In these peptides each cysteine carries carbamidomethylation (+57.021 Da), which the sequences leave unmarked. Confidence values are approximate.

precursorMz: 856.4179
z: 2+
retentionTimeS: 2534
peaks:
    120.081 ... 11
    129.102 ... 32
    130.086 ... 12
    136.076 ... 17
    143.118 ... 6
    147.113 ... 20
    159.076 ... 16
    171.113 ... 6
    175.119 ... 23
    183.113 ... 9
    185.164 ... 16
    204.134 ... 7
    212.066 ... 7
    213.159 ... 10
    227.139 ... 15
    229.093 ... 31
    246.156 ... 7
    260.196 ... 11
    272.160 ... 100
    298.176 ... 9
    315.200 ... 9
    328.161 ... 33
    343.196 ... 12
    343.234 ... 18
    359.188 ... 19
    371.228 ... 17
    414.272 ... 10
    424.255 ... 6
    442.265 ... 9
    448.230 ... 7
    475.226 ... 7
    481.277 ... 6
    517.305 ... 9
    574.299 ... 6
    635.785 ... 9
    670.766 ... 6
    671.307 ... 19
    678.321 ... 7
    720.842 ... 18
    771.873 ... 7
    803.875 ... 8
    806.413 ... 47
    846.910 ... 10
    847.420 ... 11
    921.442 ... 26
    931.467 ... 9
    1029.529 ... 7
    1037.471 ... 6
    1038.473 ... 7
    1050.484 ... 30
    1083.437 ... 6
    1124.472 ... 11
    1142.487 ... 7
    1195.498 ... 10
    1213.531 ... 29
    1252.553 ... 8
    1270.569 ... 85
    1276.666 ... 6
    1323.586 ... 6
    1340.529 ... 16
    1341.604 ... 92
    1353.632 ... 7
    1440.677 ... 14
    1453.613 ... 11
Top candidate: TGLVAGYEDGSFRPDK
ID confidence: near certain
Alternatives: nothing close
Mods: none
Molecular formula: C75H114N20O26
Monoisotopic mass: 1710.8213 Da
Precursor mass error: -0.0 ppm
Explained intensity: 64%
Cleavages seen: 8 of 15
Observed mass: 1710.821 Da
Assigned peaks: b3 at 272.160 | y12 at 1341.604 | y11 at 1270.569 | y7 at 806.413 | y1-H2O at 129.102 | y8 at 921.442 | y1 at 147.113 | y3 at 359.188 | y12^2 at 671.307 | a4 at 343.234 | y13^2 at 720.842 | b4 at 371.228 | imm(Y) at 136.076 | b2 at 159.076 | int(LV-CO) at 185.164 | y13 at 1440.677 | y1-NH3 at 130.086 | precursor-H2O^2 at 847.420 | imm(F) at 120.081 | int(LV) at 213.159 | a5 at 414.272 | y11^2 at 635.785 | b5 at 442.265 | y11-H2O at 1252.553 | b13 at 1353.632 | int(GSFR) at 448.230 | y12-H2O at 1323.586 | b5-H2O at 424.255 | int(GL-CO) at 143.118 | int(GL) at 171.113 | b6-H2O at 481.277

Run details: The analysed material came from Moorella thermoacetica ATCC 39073. Sample conditions: strain: ATCC 39073; material: spores; treatment: sporulation at 55 °C; medium: meat liver agar; extract: total spore protein extract. The proteins underwent trypsin digestion. Data were collected with HCD fragmentation on Exactive Plus.